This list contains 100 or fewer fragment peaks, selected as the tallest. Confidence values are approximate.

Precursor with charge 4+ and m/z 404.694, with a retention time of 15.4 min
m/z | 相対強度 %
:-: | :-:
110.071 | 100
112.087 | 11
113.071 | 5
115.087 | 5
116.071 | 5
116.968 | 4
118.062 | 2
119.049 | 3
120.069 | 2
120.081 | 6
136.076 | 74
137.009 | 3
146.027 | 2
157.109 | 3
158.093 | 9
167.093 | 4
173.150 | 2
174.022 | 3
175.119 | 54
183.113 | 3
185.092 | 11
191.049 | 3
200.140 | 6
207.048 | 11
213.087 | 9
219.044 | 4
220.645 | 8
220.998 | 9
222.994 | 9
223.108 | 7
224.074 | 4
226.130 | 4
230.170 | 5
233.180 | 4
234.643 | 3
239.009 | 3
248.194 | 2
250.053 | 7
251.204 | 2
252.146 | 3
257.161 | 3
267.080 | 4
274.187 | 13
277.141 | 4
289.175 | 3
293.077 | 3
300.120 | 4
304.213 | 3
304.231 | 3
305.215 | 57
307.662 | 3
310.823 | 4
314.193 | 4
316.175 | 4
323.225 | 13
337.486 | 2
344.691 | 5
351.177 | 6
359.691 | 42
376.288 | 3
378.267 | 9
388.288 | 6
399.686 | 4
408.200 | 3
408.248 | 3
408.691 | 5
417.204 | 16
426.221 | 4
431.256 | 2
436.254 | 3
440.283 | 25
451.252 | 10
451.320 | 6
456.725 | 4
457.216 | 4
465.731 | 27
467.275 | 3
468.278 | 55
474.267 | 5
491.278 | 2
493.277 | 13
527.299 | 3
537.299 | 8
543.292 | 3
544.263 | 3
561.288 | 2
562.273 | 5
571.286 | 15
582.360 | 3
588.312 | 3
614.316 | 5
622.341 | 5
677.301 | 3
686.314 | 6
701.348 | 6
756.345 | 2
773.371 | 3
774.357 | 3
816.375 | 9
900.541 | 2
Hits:
#1 [TMTpro]-YCDPDSYHRR | 0.99
Mods: a TMTpro tag on the N-terminus
Chemical formula: C63[13C]7H103N19[15N]2O21S
Intensity explained: 68%
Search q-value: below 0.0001
Protein: Splicing factor U2AF 65 kDa subunit (U2AF2, P26368)
Protein positions: 463-472
Fragment matches:
* 110.071 = immonium H
* 112.087 = immonium R-NH3
* 136.076 = immonium Y
* 157.109 = y1-H2O
* 158.093 = y1-NH3
* 175.119 = y1
* 185.092 = internal-DP-CO
* 191.049 = internal-CD-CO
* 213.087 = internal-DP
* 219.044 = internal-CD
* 226.130 = y3-NH3++
* 234.643 = y3++
* 300.120 = internal-PDS
* 305.215 = tag ion
* 307.662 = y4-NH3++
* 310.823 = y7+++
* 314.193 = y2-NH3
* 316.175 = y4++
* 351.177 = y5-NH3++
* 359.691 = y5++
* 408.200 = y6-H2O++
* 408.691 = y6-NH3++
* 417.204 = y6++
* 440.283 = a1
* 451.252 = y3-NH3
* 456.725 = y7-H2O++
* 457.216 = y7-NH3++
* 465.731 = y7++
* 468.278 = b1
* 543.292 = a2
* 544.263 = internal-SYHR
* 571.286 = b2
* 614.316 = y4-NH3
* 686.314 = b3
* 701.348 = y5-NH3
* 756.345 = internal-PDSYHR
* 816.375 = y6-NH3

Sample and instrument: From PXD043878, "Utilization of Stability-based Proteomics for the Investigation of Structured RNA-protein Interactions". The sample material stems from Homo sapiens. Conditions of this sample: strain: LNCaP; material: nuclear lysate. Enzymatic digestion was performed using trypsin. Data were collected with HCD fragmentation on Orbitrap Exploris 480.